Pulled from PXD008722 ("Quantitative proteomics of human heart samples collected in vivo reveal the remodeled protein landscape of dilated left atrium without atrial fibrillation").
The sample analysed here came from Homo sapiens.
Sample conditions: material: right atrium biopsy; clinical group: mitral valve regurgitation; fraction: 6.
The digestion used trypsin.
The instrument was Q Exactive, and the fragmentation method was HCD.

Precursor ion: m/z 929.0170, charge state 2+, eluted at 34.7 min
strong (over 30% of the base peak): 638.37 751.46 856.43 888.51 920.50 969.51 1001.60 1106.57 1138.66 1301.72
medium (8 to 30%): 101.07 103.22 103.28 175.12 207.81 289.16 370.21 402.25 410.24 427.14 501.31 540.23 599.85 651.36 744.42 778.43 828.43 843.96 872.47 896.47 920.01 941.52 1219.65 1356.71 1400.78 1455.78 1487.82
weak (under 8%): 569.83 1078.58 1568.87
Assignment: LGAQSVYHLHIHVLGGR
Chance of being right: 99%
Alternatives: none in contention
Modified residues: none
Formula: C84H133N27O21
Calculated monoisotopic mass: 1856.0169 Da
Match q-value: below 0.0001
Protein: Adenosine 5'-monophosphoramidase HINT2 (HINT2, Q9BX68)
Protein's organism: Homo sapiens
Neutral mass: 1856.019 Da
Order not fixed by the main ion series: A3-Q4
Interpreted peaks: 101.07 = imm. Q, 175.12 = y1, 289.16 = y3, 370.21 = b4, 402.25 = y4, 501.31 = y5, 569.83 = y10 2+, 638.37 = y6, 651.36 = y11 2+, 744.42 = y13 2+, 751.46 = y7, 828.43 = a8, 843.96 = y15 2+, 856.43 = b8, 872.47 = y16 2+, 888.51 = y8, 920.01 = parent-H2O 2+, 920.50 = parent-NH3 2+, 941.52 = a9, 969.51 = b9, 1001.60 = y9, 1078.58 = a10, 1106.57 = b10, 1138.66 = y10, 1219.65 = b11, 1301.72 = y11, 1356.71 = b12, 1400.78 = y12, 1455.78 = b13, 1487.82 = y13, 1568.87 = b14